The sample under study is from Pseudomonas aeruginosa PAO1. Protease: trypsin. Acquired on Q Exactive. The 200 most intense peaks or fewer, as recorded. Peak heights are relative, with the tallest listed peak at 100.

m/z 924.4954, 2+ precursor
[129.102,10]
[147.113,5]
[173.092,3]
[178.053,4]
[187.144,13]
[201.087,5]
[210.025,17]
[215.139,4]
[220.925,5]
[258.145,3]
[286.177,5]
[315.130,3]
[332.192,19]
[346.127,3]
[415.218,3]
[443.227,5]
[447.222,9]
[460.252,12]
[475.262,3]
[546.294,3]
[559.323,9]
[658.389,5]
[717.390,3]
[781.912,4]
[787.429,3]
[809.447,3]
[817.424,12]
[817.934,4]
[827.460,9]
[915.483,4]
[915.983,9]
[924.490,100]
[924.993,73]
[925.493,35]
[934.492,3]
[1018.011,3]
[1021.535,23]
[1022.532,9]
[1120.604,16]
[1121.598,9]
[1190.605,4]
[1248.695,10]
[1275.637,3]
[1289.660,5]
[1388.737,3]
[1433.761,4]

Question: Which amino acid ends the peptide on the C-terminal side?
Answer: Lysine [K].

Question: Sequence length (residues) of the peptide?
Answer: It contains 17 residues.

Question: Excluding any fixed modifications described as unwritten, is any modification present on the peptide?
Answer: No modification to report.

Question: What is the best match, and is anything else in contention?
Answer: TLAEGQKVSFEVVQGQK (99%)

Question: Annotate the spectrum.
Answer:
147.11	y1
332.19	y3
460.25	y4
559.32	y5
658.39	y6
787.43	y7
934.49	y8
1021.54	y9
1120.60	y10
1248.70	y11
1433.76	y13
717.39	y13 2+
781.91	y14 2+
817.42	y15 2+
215.14	b2
286.18	b3
415.22	b4
827.46	b8
1190.61	b11
1289.66	b12
1388.74	b13
129.10	y1-H2O
258.15	y2-NH3
443.23	y4-NH3
809.45	b8-H2O
187.14	a2
915.48	parent-H2O 2+
915.98	parent-NH3 2+
173.09	internal AE-CO
201.09	internal AE
315.13	internal EGQ
1022.53	y9 13C
1121.60	y10 13C

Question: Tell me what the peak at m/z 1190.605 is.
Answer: The signal at m/z 1190.605 is annotated b11: the first 11 residues (TLAEGQKVSFE), charge 1+.

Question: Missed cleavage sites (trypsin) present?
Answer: 1, namely after K7.